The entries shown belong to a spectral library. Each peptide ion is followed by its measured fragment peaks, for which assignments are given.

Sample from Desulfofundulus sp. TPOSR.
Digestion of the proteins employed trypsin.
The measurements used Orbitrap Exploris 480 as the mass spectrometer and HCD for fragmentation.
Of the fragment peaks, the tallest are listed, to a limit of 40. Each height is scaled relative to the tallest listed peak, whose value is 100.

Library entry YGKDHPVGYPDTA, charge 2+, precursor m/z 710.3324
1. 129.103,8%
2. 136.076,22% (imm(Y))
3. 173.093,7% (y2-H2O)
4. 185.093,5% (internal PD-CO)
5. 191.103,30% (y2)
6. 213.088,39% (internal PD)
7. 217.082,5% (internal DT)
8. 288.119,6% (y3-H2O)
9. 296.125,6% (internal PDT-H2O)
10. 314.136,25% (internal PDT)
11. 385.172,31% (y4-H2O)
12. 389.220,7%
13. 403.184,66% (y4)
14. 417.214,8% (internal PVGY)
15. 464.218,8% (b4)
16. 476.241,5%
17. 495.249,10%
18. 509.245,16% (b9++)
19. 543.774,5%
20. 557.775,6% (b10++)
21. 566.248,6% (y5)
22. 573.281,12% (a5)
23. 601.276,39% (b5)
24. 615.285,25% (b11++)
25. 629.301,8%
26. 651.812,7%
27. 656.803,6% (b12-H2O++)
28. 665.806,11% (b12++)
29. 677.850,10%
30. 678.353,12%
31. 698.333,6% (b6)
32. 701.334,13% (precursor-H2O++)
33. 769.402,7% (a7)
34. 797.398,25% (b7)
35. 819.392,12% (y8)
36. 854.421,16% (b8)
37. 989.488,24% (a9)
38. 999.466,11% (b9-H2O)
39. 1017.484,100% (b9)
40. 1229.568,23% (b11)
Estimated confidence: 99%

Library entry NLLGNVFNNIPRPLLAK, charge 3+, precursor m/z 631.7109
1. 120.082,12% (imm(F))
2. 129.103,15% (y1-H2O)
3. 136.076,6%
4. 147.114,12% (y1)
5. 155.119,10%
6. 172.073,13% (internal GN)
7. 183.115,11%
8. 199.181,27% (internal LL-CO)
9. 200.140,100% (a2)
10. 209.105,11%
11. 218.152,8% (y2)
12. 227.176,6% (internal LL)
13. 228.135,39% (b2)
14. 271.143,10% (internal GNV)
15. 285.158,9% (internal LGN)
16. 341.217,17% (b3)
17. 356.233,7%
18. 434.220,5%
19. 541.374,6% (y5)
20. 568.346,5% (y10++)
21. 604.361,5%
22. 641.893,26% (y11++)
23. 691.425,11% (y12++)
24. 742.371,7%
25. 748.444,10% (y13++)
26. 768.431,5% (y14-NH3++)
27. 768.936,11%
28. 776.954,44% (y14++)
29. 794.529,55% (y7)
30. 825.487,9%
31. 833.495,33% (y15++)
32. 833.999,39% (y15++ isotope)
33. 838.976,8%
34. 907.610,6% (y8)
35. 973.287,25%
36. 1021.640,9% (y9)
37. 1022.661,7%
38. 1037.230,20%
39. 1135.695,18% (y10)
40. 1282.763,19% (y11)
Estimated confidence: 99%

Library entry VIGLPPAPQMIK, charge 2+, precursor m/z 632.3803
1. 101.071,3% (imm(Q))
2. 102.055,3%
3. 120.081,6%
4. 129.103,11% (y1-H2O)
5. 136.076,3%
6. 143.118,4%
7. 147.113,3% (y1)
8. 169.134,3%
9. 175.119,6%
10. 185.166,22% (a2)
11. 213.161,21% (b2)
12. 259.093,3%
13. 270.182,50% (b3)
14. 355.272,12%
15. 392.723,3% (y7++)
16. 441.251,31% (y8++)
17. 474.265,3%
18. 581.291,6%
19. 602.357,4%
20. 616.350,13% (y5)
21. 618.299,3%
22. 622.296,3%
23. 687.379,3%
24. 694.362,5%
25. 731.397,4%
26. 735.388,8%
27. 745.380,7%
28. 753.391,4%
29. 784.442,12% (y7)
30. 785.434,4%
31. 806.364,7%
32. 822.417,4%
33. 832.455,8%
34. 863.471,3%
35. 881.495,100% (y8)
36. 892.456,5%
37. 951.474,6%
38. 1051.600,12% (y10)
39. 1052.576,4%
40. 1074.575,3%
Estimated confidence: 99%

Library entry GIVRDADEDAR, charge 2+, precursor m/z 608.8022
1. 107.942,4%
2. 110.072,13%
3. 129.103,9%
4. 143.119,8% (a2)
5. 158.093,4% (y1-NH3)
6. 171.114,5% (b2)
7. 175.120,11% (y1)
8. 209.105,5%
9. 229.130,4% (y2-NH3)
10. 246.157,100% (y2)
11. 319.141,18%
12. 321.707,3%
13. 361.185,4% (y3)
14. 390.179,7%
15. 399.215,9%
16. 427.212,10%
17. 444.296,2%
18. 445.224,2%
19. 490.228,15% (y4)
20. 515.236,2% (y9-NH3++)
21. 535.304,3%
22. 541.315,6% (b5)
23. 544.300,3%
24. 587.791,2%
25. 591.289,4%
26. 599.813,8%
27. 600.297,9%
28. 676.294,6% (y6)
29. 727.376,26% (b7)
30. 729.358,5%
31. 791.323,8% (y7)
32. 842.436,3%
33. 856.429,4%
34. 899.463,5%
35. 930.395,6% (y8-NH3)
36. 970.530,2%
37. 971.447,97% (b9)
38. 1029.467,7% (y9-NH3)
39. 1042.484,6% (b10)
40. 1060.500,3%
Estimated confidence: 99%